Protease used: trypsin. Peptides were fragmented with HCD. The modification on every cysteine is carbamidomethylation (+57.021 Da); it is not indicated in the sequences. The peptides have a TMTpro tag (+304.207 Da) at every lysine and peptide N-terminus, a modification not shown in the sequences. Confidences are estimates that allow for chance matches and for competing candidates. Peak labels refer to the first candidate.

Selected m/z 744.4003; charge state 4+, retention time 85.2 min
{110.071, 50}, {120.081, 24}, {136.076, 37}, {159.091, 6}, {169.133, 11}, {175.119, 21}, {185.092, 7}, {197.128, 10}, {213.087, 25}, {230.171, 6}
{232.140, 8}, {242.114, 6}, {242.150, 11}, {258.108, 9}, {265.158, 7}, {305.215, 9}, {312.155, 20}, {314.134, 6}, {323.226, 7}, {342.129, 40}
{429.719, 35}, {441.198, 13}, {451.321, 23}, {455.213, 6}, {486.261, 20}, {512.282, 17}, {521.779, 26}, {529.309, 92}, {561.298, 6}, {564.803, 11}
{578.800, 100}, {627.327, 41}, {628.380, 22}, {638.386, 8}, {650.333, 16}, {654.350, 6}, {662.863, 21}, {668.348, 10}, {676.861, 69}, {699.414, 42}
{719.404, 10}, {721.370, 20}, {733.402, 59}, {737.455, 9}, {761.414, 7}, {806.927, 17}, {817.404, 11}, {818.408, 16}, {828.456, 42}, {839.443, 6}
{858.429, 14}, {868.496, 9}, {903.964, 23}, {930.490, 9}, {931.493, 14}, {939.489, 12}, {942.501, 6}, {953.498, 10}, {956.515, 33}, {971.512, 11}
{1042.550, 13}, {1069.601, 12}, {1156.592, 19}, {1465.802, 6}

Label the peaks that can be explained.
* 110.07 = imm(H)
* 169.13 = internal PV-CO
* 175.12 = y1
* 185.09 = internal PD-CO
* 197.13 = internal PV
* 213.09 = internal PD
* 242.11 = internal PGS
* 242.15 = internal LQ
* 258.11 = internal QE
* 265.16 = y5²⁺
* 305.22 = tag ion
* 342.13 = internal PDE
* 429.72 = b5²⁺
* 441.20 = internal PDEV
* 455.21 = internal LPDE
* 486.26 = b6²⁺
* 512.28 = y5-NH3
* 521.78 = b7²⁺
* 529.31 = y5
* 578.80 = b8²⁺
* 627.33 = b9²⁺
* 628.38 = y6
* 650.33 = b3
* 668.35 = b10-NH3²⁺
* 676.86 = b10²⁺
* 699.41 = y7
* 721.37 = b4
* 733.40 = b11²⁺
* 828.46 = y8
* 839.44 = b13²⁺
* 858.43 = b5
* 903.96 = b14²⁺
* 939.49 = y9-NH3
* 953.50 = b15²⁺
* 956.52 = y9
* 971.51 = b6
* 1042.55 = b7
* 1069.60 = y10
* 1156.59 = b8
* 1465.80 = b11

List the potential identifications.
ETDAHLANPVLPDEVLQEAVPGSIR (almost certain, 99%)

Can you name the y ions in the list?
y1, y5, y6, y7, y8, y9 and y10.

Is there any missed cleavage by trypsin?
None were missed.

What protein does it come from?
General transcription and DNA repair factor IIH helicase subunit XPD (ERCC2, P18074), residues 300 to 324.

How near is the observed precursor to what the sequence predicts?
The error is -0.4 ppm, given a calculated m/z of 744.4006.